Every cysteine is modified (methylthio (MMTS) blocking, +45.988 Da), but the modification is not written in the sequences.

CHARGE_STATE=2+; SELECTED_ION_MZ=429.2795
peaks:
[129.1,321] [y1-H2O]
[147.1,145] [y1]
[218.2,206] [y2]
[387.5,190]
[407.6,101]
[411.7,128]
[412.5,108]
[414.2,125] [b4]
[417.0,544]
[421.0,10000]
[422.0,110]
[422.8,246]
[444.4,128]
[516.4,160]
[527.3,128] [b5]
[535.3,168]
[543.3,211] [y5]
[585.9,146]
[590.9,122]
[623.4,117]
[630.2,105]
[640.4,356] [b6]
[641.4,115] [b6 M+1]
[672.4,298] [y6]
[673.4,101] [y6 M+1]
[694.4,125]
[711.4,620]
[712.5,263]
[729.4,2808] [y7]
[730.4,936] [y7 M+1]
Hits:
  KGEVLLAK [fairly high]
Theoretical neutral mass: 856.5382 Da
Backbone bonds with an ion: 7 of 7
From protein: Thioredoxin domain-containing protein (BEMITA_LOCUS9605, A0A9P0AHP4)
Observed mass: 856.544 Da

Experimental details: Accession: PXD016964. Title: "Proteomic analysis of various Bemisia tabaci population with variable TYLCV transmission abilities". Organism(s): Bemisia tabaci. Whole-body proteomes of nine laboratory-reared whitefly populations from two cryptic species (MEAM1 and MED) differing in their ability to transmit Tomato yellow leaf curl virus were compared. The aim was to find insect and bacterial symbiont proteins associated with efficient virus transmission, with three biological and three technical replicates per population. Experimental condition: material: whole adult insects; medium: cotton seedlings. Proteins were subjected to digestion with trypsin. Acquisition was done on LTQ Orbitrap Velos. Low-resolution MS/MS; allow 0.5 m/z on fragment masses.